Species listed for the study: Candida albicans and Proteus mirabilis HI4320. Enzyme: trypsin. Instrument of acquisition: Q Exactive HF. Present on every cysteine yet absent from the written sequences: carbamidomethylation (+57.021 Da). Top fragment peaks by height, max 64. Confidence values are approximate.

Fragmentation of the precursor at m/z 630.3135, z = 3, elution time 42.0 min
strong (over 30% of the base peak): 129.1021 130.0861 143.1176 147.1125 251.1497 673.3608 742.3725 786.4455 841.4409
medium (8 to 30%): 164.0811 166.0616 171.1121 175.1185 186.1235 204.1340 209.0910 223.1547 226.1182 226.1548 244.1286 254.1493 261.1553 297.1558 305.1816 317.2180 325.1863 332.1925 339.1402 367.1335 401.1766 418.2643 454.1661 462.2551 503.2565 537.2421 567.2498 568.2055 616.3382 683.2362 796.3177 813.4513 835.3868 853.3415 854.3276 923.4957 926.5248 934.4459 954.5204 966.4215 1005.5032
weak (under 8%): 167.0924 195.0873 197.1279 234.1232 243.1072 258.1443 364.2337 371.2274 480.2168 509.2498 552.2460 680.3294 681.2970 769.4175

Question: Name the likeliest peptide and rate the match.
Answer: GLN[+0.9840]GGHSGGDIHLGLGNANK
Posterior probability: 0.90
Lower-ranked matches: -

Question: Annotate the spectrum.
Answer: y(1) (147.11); y(2) (261.16); y(3) (332.19); y(5) (503.26); y(6) (616.34); y(7) (673.36); y(8) (786.45); y(9) (923.50); y(9)²⁺ (462.26); b(2) (171.11); b(6) (537.24); b(8) (681.30); b(10) (853.34); b(11) (966.42); b(12)²⁺ (552.25); y(1)-H2O (129.10); y(1)-NH3 (130.09); y(2)-NH3 (244.13); y(8)-NH3 (769.42); a(2) (143.12); a(3) (258.14); internal GNA (243.11); internal GGHS (339.14); internal IHL (364.23); internal N[+0.9840]GGH (367.13)

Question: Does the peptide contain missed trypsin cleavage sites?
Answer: There are none.

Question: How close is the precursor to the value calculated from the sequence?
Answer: m/z (calc) = 630.3135; error = 0.0 ppm.

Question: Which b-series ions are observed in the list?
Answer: b2, b6, b8, b10, b11 and b12.

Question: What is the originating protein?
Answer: Cytosol non-specific dipeptidase (pepD, B4EUU6, Proteus mirabilis), residues 210 to 229.